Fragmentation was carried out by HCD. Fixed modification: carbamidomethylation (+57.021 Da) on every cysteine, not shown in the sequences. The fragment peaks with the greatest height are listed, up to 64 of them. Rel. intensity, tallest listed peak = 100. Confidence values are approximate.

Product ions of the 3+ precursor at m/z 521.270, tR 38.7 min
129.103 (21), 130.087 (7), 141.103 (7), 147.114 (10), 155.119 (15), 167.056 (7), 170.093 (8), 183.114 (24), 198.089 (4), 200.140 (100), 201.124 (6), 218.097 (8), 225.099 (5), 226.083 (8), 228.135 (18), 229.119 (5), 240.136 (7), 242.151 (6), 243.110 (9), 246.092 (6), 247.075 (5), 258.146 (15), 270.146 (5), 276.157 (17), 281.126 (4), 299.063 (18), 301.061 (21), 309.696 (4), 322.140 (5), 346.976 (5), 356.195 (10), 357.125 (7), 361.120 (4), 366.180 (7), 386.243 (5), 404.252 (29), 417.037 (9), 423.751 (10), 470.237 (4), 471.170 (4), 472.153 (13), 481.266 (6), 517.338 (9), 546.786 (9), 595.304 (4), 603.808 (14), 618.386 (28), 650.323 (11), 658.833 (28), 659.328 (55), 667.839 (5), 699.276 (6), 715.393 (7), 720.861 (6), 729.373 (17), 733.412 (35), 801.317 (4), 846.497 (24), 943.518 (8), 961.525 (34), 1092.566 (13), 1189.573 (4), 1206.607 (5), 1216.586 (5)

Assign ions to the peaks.
200.14: a(2)
659.33: y(11)-NH3++
733.41: y(6)
961.53: y(8)
404.25: y(3)
618.39: y(5)
658.83: y(11)-H2O++
846.50: y(7)
129.10: y(1)-H2O
228.14: b(2)
276.16: y(2)
258.15: y(2)-H2O
603.81: y(10)++
1092.57: y(9)
423.75: y(7)++
147.11: y(1)
356.20: b(3)
517.34: y(4)
243.11: internal QN
546.79: y(9)++
943.52: y(8)-H2O
218.10: internal NM-CO
130.09: y(1)-NH3
246.09: internal NM
699.28: b(6)-NH3
201.12: internal DL-CO
481.27: y(8)++
242.15: internal LQ
247.08: internal MD
667.84: y(11)++
1206.61: y(10)
386.24: y(3)-H2O
229.12: internal DL
361.12: internal NMD
470.24: b(4)
309.70: y(5)++
1189.57: y(10)-NH3

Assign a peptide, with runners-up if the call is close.
NLQNMDLDTIKEK
Assignment confidence: 99%

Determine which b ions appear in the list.
b2, b3 and b4.

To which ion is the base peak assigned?
Identity of m/z 200.140: a(2) - the first 2 residues (NL), charge 1+, minus CO.

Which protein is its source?
Complexin-4 (CPLX4, Q7Z7G2), residues 129 to 141.

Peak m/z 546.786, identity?
The identity of the m/z 546.786 peak is y(9)++: the last 9 residues (MDLDTIKEK), charge 2+.